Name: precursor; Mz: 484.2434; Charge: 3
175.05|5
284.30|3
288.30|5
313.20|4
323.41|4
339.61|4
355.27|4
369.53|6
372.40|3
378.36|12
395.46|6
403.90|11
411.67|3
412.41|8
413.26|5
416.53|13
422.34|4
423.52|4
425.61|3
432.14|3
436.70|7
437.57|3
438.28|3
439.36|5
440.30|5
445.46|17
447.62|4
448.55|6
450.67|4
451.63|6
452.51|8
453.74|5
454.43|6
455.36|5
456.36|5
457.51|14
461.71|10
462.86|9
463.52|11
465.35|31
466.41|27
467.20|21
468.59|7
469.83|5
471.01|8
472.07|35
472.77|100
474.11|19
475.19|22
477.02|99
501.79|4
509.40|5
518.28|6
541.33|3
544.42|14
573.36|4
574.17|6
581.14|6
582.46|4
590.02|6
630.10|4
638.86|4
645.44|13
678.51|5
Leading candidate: (cam)-SKM(ox)EEQTQQIR (prob. 60%) or another sequence or form (prob. 40%)
Precursor neutral mass: 1449.708 Da
Peak assignments: 288.30 = y2 | 378.36 = y6-H2O++ | 403.90 = b6++ | 416.53 = y3 | 445.46 = b7-H2O++ | 544.42 = y4 | 645.44 = y5

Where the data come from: This sample is of Mus musculus origin. Sample conditions: run type: fraction series; material: bone marrow-derived macrophage conditioned medium; medium: serum-free medium; time: 24 hours culture; extract: SDS-PAGE gel slices, in-gel trypsin digest. Protein cleavage by trypsin. Run on LTQ Orbitrap. Fragment tolerance: 0.5 m/z.